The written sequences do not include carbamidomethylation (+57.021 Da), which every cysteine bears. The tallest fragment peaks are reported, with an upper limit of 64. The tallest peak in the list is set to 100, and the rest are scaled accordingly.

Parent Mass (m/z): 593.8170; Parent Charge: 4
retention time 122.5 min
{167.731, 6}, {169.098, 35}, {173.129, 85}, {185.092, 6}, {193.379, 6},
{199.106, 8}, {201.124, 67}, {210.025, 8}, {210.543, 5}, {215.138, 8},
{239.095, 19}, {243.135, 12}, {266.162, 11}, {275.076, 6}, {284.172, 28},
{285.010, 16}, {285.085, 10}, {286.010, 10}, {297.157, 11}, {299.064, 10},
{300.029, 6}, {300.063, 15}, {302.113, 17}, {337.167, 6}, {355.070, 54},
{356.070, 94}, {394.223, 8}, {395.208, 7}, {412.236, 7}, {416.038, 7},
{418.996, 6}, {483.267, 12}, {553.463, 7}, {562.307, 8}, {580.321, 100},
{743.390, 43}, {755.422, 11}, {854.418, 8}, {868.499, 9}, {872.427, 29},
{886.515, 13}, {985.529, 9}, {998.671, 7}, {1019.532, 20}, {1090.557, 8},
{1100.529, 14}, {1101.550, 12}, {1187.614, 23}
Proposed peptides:
  LSPAPVHGLTLWDIEYPAQHK, probability 0.90
Calculated mass: 2371.2325 Da | Error: +2.7 ppm | Matched intensity: 56% | Bonds covered: 9 of 20 | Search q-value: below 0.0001 | Protein: tRNA pseudouridine synthase A-like protein (LtaPh_1909300, A0A640KFM5) | Species: Leishmania tarentolae | Observed mass: 2371.239 Da | Order not fixed by the main ion series: L1-S2, P3-W12, H20-K21
Assigned peaks: 169.098 = int(PA), 173.129 = a(2), 185.092 = int(SP), 201.124 = b(2), 215.138 = int(LT), 243.135 = int(IE), 266.162 = y(2)-H2O, 284.172 = y(2), 297.157 = int(PAQ), 302.113 = int(WD), 394.223 = y(3)-H2O, 395.208 = y(3)-NH3, 412.236 = y(3), 483.267 = y(4), 580.321 = y(5), 743.390 = y(6), 854.418 = y(7)-H2O, 872.427 = y(7), 985.529 = y(8), 1100.529 = y(9)

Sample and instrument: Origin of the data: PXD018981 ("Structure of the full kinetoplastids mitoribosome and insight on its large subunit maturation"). The study covers Leishmania tarentolae and Trypanosoma cruzi cruzi. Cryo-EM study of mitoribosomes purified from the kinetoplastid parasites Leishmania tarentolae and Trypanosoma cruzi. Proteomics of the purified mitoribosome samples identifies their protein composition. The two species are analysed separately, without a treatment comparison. Protease used: trypsin. Source instrument: Q Exactive.